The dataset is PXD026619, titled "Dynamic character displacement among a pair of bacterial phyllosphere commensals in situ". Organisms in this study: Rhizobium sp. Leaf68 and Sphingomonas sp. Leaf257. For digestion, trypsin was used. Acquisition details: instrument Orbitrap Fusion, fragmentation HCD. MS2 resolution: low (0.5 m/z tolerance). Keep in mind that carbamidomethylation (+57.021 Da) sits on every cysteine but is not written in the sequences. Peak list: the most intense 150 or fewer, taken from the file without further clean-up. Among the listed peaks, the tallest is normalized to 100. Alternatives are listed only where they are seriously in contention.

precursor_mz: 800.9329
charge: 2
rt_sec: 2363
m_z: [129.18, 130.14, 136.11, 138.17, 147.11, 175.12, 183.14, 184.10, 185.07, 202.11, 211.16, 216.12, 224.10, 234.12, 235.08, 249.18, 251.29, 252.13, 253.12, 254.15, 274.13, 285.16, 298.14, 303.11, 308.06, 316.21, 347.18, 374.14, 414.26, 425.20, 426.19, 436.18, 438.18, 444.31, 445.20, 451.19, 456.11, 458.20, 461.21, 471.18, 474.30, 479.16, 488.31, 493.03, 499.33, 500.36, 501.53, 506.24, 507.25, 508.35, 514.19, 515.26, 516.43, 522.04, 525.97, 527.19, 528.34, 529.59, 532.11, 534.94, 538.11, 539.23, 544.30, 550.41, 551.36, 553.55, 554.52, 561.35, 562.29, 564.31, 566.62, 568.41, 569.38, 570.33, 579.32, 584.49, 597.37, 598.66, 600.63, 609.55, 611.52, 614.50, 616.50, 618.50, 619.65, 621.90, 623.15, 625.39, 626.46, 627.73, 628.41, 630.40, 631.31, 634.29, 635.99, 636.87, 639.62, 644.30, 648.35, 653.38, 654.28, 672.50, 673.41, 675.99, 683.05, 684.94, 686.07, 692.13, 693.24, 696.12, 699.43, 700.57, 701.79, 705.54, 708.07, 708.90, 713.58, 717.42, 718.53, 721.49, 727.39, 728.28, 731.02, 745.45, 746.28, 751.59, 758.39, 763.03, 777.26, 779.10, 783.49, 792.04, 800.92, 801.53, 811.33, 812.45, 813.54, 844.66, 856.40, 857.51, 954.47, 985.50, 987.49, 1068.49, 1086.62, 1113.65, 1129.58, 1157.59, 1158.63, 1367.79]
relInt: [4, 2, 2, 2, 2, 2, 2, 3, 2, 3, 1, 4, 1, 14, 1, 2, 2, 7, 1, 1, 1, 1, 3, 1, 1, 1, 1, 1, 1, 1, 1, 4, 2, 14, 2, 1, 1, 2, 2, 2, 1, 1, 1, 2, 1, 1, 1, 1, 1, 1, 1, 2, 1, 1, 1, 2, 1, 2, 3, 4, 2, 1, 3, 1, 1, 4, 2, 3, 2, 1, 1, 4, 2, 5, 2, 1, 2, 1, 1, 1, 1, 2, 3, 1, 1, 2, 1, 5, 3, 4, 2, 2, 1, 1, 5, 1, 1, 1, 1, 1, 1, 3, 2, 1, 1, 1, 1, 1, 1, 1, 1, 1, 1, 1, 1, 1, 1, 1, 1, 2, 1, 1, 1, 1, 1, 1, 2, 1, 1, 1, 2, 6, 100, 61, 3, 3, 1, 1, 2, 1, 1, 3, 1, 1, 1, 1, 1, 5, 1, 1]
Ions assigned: 129.18 = b2, 147.11 = y1, 216.12 = y2-H2O, 234.12 = y2, 347.18 = y3, 444.31 = y4, 445.20 = y4 isotope, 458.20 = b5, 515.26 = y5, 597.37 = b6-NH3, 616.50 = y6, 621.90 = y11^2+, 699.43 = a7, 745.45 = y7, 792.04 = p-H2O^2+, 856.40 = b8, 857.51 = b8 isotope, 985.50 = b9, 987.49 = y9, 1068.49 = b10-H2O, 1086.62 = b10, 1157.59 = b11, 1158.63 = b11 isotope, 1367.79 = b13
Interpretation: AGETVRIEETAPISK (prob. 99%)
Calculated mass: 1599.8468 Da
Bond coverage: 11 of 14
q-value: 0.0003
Stretches of unproven order: A1-G2, E3-T4, I7-E8